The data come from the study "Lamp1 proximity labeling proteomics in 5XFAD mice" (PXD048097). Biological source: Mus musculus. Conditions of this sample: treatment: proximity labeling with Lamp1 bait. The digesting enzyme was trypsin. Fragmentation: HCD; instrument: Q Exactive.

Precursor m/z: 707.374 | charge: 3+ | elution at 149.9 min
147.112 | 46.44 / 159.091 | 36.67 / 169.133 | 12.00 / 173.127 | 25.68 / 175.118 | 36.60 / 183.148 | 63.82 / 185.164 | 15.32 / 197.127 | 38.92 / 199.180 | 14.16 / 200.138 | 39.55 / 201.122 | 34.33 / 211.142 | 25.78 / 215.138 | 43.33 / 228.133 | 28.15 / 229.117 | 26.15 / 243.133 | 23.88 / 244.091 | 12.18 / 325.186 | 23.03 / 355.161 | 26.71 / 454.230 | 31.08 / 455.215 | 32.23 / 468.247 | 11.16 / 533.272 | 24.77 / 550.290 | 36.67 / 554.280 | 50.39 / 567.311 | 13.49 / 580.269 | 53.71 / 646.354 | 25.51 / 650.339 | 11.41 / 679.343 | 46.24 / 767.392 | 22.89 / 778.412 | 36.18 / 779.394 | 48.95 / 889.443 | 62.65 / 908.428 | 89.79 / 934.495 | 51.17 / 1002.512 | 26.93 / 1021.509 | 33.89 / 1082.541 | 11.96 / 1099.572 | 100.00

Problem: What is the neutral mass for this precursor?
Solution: 2119.100 Da, which is the difference m/z − 1.00728 multiplied by 3.

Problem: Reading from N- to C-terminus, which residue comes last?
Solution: The residue is lysine (K).

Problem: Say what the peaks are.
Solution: y1 at 147.112 | imm. W at 159.091 | a2 at 169.133 | internal LP-CO at 183.148 | b2 at 197.127 | internal LN-CO at 200.138 | internal VE-CO at 201.122 | internal LP at 211.142 | internal EL-CO at 215.138 | internal LN at 228.133 | internal VE at 229.117 | internal EL at 243.133 | internal NE at 244.091 | internal PLN at 325.186 | internal EPAG at 355.161 | internal PLNE at 454.230 | internal PVEE at 455.215 | internal PAGEL at 468.247 | y4 at 533.272 | y9^2+ at 550.290 | b5 at 554.280 | internal PLNEI at 567.311 | y5 at 646.354 | b8 at 779.394 | y7 at 889.443 | b9 at 908.428 | y8 at 1002.512 | b10 at 1021.509 | y9-NH3 at 1082.541 | y9 at 1099.572

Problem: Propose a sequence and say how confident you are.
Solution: VPVEEPAGELPLNEIEAWK
Confidence: strong

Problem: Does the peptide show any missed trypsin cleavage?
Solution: It has none.

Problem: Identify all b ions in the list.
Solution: b2, b5, b8, b9 and b10.

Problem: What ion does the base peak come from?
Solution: The ion at m/z 1099.572 is y9, corresponding to the last 9 residues (PLNEIEAWK), charge 1+.

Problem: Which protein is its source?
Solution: 5'-3' exonuclease PLD3 (Pld3, O35405), residues 12 to 30.